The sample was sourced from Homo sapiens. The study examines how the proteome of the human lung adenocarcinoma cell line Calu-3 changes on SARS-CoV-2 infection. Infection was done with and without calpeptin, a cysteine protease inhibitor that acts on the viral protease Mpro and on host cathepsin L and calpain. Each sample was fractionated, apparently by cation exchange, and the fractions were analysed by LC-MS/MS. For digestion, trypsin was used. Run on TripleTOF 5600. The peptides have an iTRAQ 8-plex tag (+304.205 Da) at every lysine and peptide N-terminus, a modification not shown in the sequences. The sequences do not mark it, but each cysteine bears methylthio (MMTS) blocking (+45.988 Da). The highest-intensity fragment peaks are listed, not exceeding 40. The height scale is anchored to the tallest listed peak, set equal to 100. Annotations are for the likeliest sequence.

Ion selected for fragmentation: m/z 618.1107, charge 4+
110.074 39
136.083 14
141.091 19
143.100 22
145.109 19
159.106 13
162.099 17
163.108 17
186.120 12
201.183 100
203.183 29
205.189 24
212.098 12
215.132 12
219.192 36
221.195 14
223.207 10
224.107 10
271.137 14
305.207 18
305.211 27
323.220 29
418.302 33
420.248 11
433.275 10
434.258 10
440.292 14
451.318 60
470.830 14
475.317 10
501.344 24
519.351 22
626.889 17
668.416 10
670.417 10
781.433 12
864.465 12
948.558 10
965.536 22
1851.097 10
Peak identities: 451.318 -> y1; 470.830 -> y3++; 626.889 -> y6++; 670.417 -> y7++; 418.302 -> b1; 519.351 -> b2; 781.433 -> b4; 501.344 -> b2-H2O; 864.465 -> b5-H2O; 965.536 -> b6-H2O
Putative IDs: {"LTFDTTFSPNTGKK": "99%"}
Chemical formula: C91[13C]21H181N26[15N]3O32; Error: +3.8 ppm; Explained intensity: 28%; Protein: Non-selective voltage-gated ion channel VDAC2 (VDAC2, P45880); Position in protein: 108-121; Protein's organism: Homo sapiens